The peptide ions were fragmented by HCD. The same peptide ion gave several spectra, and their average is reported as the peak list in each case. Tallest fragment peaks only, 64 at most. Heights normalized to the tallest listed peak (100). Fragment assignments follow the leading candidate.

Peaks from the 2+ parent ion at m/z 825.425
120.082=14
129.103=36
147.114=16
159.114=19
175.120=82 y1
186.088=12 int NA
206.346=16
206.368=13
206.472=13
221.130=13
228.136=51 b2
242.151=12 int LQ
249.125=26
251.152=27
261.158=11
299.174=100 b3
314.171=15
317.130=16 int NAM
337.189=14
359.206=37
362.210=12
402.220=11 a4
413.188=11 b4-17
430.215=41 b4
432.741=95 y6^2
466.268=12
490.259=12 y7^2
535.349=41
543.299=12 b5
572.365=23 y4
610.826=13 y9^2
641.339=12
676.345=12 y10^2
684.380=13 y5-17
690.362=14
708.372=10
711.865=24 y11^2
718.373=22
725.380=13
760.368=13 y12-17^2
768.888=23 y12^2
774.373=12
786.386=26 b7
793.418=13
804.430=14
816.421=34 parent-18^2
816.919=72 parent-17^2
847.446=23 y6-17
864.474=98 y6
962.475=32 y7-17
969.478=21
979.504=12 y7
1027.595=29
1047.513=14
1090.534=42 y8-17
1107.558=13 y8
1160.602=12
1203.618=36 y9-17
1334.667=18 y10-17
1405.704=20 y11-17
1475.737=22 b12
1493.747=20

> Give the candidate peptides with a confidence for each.
INAMLQDYELQRR
Reliability: 0.99

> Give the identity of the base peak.
Peak at m/z 299.174, assigned b3: the first 3 residues (INA), charge 1+.